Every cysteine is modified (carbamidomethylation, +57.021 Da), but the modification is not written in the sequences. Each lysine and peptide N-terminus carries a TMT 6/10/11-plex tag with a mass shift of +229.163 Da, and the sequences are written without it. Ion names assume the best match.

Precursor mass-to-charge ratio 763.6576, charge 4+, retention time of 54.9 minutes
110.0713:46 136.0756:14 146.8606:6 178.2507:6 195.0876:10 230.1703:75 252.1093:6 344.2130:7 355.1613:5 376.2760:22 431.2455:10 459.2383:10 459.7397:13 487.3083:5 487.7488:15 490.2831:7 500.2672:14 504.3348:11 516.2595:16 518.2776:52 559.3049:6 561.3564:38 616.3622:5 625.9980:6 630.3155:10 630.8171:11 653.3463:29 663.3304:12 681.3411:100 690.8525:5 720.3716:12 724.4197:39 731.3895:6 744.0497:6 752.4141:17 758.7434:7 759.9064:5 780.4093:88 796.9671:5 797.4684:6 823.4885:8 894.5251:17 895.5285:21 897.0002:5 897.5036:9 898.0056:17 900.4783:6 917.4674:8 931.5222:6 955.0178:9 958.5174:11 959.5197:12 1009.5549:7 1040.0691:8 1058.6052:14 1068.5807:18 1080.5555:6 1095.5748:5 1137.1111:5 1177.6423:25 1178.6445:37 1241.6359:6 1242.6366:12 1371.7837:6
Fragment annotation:
ion	m/z
y1 +K	376.2760
y2 +Q	504.3348
y3 +G	561.3564
y4 +Y	724.4197
y5 +V	823.4885
y6 +A	894.5251
y7 +D	1009.5549
y9 +PA	1177.6423
y13++	897.0002
b1 +N	344.2130
b2 +S	431.2455
b3 +S	518.2776
b4 +Y	681.3411
b5 +V	780.4093
b6 +H	917.4674
b6++	459.2383
b7++ +G	487.7488
b8++ +G	516.2595
b10++ +LD	630.3155
y2-NH3	487.3083
b3-H2O	500.2672
b4-H2O	663.3304
a3	490.2831
a4	653.3463
a5	752.4141
HG internal	195.0876
HGG internal	252.1093
PADA internal	355.1613
SNGK internal	616.3622
Imm-H	110.0713
Imm-Y	136.0756
cleaved tag	230.1703
b10++ isotope	630.8171
y13++ isotope	897.5036
y13++ 2nd isotope	898.0056
Best candidate: NSSYVHGGLDSNGKPADAVYGQK (99%)
Mods: only the fixed ones
Monoisotopic mass: 3050.6030 Da
Mass error: -0.6 ppm
Explained intensity: 74%
Bonds covered: 17 of 22
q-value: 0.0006
Order taken from the database: L9-D10, S11-K14, P15-A16

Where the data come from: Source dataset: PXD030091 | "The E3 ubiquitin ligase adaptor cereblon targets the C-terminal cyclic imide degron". The study covers Homo sapiens and Bos taurus. Proteolytic enzyme: trypsin. Mass spectrometer Orbitrap Fusion Lumos, fragmentation HCD.